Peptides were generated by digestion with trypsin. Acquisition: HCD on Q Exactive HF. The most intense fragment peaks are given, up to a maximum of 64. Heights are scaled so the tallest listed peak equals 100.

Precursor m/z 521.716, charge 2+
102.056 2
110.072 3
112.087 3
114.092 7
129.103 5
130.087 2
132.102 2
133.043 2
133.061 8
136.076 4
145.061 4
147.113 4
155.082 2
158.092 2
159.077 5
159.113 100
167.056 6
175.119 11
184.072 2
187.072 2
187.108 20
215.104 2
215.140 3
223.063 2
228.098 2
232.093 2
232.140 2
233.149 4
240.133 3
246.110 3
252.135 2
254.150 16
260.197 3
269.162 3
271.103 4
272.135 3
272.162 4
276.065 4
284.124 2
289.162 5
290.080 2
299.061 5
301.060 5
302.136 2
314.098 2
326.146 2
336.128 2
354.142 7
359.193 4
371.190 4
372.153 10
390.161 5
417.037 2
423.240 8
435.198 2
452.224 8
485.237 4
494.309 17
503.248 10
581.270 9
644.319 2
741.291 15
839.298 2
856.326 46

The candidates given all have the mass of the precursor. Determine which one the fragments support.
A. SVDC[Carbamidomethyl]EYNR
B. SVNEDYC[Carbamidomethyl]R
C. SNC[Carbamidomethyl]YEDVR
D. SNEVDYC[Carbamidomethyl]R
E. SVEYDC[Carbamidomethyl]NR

The answer is A, SVDC[Carbamidomethyl]EYNR.

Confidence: 99%
Peak assignments: 175.119 -> y_1 | 289.162 -> y_2 | 452.224 -> y_3 | 581.270 -> y_4 | 856.326 -> y_6 | 187.108 -> b_2 | 302.136 -> b_3 | 158.092 -> y_1-NH3 | 272.135 -> y_2-NH3 | 435.198 -> y_3-NH3 | 839.298 -> y_6-NH3 | 284.124 -> b_3-H2O | 159.113 -> a_2 | 215.104 -> int(VD) | 276.065 -> int(DC[Carbamidomethyl]) | 290.080 -> int(C[Carbamidomethyl]E) | 102.056 -> imm(E) | 112.087 -> imm(R-NH3) | 133.043 -> imm(C(cam)) | 136.076 -> imm(Y)